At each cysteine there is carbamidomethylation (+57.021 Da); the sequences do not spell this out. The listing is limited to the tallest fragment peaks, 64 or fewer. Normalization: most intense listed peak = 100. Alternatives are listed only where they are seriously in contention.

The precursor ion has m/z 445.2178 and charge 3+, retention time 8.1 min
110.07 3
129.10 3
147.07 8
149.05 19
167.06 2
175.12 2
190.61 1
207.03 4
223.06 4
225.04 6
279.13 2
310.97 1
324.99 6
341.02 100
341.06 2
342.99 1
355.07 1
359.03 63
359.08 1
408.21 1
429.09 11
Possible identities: {"RGGHQNNYKPY": "low"}
Peak annotations: 110.07 [H immonium], 279.13 [y(2)], 408.21 [b(4)]

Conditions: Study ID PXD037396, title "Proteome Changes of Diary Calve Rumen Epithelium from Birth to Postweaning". Sample source (organism): Bos taurus. Experimental condition: strain: Holstein; material: rumen epithelium. The protease here was trypsin. The fragmentation method was HCD, and the measurements were made on Q Exactive HF.